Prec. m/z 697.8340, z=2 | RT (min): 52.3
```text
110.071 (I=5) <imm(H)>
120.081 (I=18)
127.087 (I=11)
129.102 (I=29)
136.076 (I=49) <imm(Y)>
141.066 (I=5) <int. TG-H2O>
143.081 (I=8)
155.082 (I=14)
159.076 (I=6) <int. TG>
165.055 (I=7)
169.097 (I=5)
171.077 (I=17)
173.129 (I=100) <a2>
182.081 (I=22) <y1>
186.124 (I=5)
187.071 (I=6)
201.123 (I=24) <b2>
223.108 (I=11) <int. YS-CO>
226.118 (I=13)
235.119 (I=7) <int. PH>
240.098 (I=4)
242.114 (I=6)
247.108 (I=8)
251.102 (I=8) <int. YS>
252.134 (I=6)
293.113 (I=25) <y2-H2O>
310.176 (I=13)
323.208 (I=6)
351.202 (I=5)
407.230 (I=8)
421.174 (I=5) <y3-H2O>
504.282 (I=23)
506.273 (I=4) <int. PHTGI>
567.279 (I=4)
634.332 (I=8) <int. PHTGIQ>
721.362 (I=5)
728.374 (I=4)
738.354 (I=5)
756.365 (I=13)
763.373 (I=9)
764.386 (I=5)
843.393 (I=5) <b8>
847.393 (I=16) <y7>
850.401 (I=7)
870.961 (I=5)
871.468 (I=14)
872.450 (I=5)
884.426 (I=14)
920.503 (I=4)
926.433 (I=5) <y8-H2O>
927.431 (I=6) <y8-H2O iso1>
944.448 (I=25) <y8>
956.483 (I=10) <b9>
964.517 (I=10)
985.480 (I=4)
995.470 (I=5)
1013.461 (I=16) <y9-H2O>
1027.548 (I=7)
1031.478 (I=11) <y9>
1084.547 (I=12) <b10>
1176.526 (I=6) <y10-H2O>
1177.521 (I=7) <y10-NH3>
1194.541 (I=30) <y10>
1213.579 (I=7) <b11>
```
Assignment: SIYSPHTGIQEY (near certain)
Formula: C63H91N15O21
Mass error: +1.5 ppm
Explained intensity: 57%
Taxon: Homo sapiens
Measured neutral mass: 1393.653 Da

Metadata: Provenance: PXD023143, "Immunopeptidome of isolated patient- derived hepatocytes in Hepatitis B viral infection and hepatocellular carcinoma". Origin (species): Homo sapiens. Experimental condition: extract: HLA-I bound peptides (immunoprecipitation). These peptides were analyzed without prior protease digestion. These are HCD spectra acquired on Orbitrap Fusion Lumos.